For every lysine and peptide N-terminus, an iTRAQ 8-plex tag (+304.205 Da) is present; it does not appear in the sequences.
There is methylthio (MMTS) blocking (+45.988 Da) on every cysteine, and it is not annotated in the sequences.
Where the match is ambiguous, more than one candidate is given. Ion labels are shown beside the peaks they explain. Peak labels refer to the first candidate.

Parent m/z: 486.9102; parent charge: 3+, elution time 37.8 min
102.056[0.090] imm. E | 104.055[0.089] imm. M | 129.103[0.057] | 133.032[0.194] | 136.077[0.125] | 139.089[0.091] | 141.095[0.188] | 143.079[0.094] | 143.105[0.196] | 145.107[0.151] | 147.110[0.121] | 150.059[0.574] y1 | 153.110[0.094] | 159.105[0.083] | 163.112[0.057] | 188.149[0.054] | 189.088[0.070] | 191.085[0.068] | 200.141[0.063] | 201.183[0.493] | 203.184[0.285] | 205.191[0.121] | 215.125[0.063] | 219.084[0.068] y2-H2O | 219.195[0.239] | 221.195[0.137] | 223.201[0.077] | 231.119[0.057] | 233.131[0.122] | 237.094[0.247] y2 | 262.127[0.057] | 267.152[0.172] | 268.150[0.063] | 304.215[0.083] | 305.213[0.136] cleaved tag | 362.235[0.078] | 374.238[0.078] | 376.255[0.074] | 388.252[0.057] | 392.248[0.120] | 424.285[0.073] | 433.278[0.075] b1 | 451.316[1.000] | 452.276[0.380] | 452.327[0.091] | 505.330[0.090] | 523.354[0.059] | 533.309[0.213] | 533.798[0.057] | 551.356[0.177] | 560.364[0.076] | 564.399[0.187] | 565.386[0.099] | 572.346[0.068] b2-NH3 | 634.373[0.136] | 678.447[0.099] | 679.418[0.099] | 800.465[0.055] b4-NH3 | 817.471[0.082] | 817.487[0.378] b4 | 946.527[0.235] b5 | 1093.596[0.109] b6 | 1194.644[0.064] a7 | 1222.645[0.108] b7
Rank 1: QRIDEFESM (99%)
PTMs: only the fixed ones; Share of listed intensity explained: 25%; Bond coverage: 6 of 8; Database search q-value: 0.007; Order taken from the database: R2-D4

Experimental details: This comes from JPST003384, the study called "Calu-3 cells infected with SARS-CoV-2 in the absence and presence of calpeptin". Sample organism: Homo sapiens. The sample: strain: Calu-3; material: cells. The peptides result from digestion with trypsin. MS/MS acquired on TripleTOF 5600.